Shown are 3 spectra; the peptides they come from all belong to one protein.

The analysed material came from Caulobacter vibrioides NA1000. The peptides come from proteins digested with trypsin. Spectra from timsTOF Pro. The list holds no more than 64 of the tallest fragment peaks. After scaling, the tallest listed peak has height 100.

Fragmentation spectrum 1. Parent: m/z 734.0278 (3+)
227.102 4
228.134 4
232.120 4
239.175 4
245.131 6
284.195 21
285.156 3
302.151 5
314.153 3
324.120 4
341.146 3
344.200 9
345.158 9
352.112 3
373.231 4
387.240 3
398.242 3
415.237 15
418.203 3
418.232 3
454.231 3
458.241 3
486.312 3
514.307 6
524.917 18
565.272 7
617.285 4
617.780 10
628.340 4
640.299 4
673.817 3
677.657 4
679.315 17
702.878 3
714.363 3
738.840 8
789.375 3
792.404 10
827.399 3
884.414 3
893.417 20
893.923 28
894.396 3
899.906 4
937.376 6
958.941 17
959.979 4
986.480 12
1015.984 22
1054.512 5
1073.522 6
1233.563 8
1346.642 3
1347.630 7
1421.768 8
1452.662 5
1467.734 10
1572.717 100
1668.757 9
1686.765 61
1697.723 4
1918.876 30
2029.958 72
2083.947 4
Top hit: AVLMVNPEIC(cam)SGHLNFQDR
P(correct): 99%
Matched peaks:
y3: 418.203
y4: 565.272
y5: 679.315
y6: 792.404
y8: 986.480
y9: 1073.522
y10: 1233.563
y10^2+: 617.285
y11: 1346.642
y11^2+: 673.817
y13: 1572.717
y14: 1686.765
y15^2+: 893.417
y16^2+: 958.941
y17: 2029.958
b3: 284.195
b4: 415.237
b5: 514.307
b6: 628.340
y14-H2O: 1668.757
y15-H2O^2+: 884.414
a4: 387.240
a5: 486.312
internal PE: 227.102
internal LN: 228.134
internal LM: 245.131
internal NPE: 341.146
internal VLM: 344.200
internal MVN: 345.158
internal NPEI: 454.231
internal LMVN: 458.241
y15^2+ isotope: 893.923

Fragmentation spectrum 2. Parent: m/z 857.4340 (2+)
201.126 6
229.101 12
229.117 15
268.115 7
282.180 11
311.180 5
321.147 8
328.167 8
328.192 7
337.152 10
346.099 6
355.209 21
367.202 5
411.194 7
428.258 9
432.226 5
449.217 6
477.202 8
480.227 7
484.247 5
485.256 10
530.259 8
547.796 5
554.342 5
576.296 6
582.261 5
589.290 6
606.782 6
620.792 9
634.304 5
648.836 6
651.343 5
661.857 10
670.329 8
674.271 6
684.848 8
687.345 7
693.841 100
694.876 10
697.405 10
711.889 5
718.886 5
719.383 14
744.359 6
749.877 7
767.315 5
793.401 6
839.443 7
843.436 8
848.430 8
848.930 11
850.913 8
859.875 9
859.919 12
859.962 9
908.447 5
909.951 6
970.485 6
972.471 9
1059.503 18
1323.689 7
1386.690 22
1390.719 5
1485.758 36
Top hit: EVVPMVSEM(ox)IVEHAK
P(correct): 99%
Matched peaks:
y3: 355.209
y4: 484.247
y7: 843.436
y8: 972.471
y9: 1059.503
y9^2+: 530.259
y12: 1386.690
y12^2+: 693.841
y13: 1485.758
b2: 229.117
b3: 328.192
y12-H2O^2+: 684.848
a2: 201.126
prec-H2O^2+: 848.430
prec-NH3^2+: 848.930
internal PM: 229.101
internal VPM: 328.167
internal SEM(ox)I: 477.202

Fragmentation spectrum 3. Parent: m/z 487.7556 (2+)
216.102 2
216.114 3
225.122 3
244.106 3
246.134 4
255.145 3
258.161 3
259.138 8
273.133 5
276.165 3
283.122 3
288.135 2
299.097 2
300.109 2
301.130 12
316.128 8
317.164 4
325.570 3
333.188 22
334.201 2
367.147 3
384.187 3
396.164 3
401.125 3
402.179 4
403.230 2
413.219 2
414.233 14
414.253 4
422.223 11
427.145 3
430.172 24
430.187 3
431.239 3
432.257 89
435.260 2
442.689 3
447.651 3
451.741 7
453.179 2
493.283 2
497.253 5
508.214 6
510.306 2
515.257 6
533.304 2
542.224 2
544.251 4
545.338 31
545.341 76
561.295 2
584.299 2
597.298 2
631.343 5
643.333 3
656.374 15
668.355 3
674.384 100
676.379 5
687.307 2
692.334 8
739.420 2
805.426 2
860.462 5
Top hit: GGWEIVGTR
P(correct): 99%
Matched peaks:
y2: 276.165
y3: 333.188
y4: 432.257
y5: 545.341
y6: 674.384
y7: 860.462
b3: 301.130
b4: 430.172
y2-NH3: 259.138
y6-H2O: 656.374
y7-NH3^2+: 422.223
b3-H2O: 283.122
a3: 273.133
a4: 402.179
internal GW-CO: 216.114
internal GW: 244.106
internal WE-CO: 288.135
internal WE: 316.128

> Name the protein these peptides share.
3-oxoacyl-(Acyl-carrier-protein) synthase III (CCNA_01509, A0A0H3C9K7).

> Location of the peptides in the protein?
AVLMVNPEICSGHLNFQDR (177-195), GGWEIVGTR (218-226), EVVPMVSEMIVEHAK (267-281).

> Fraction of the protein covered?
Out of 371 residues, 43; that is 12%.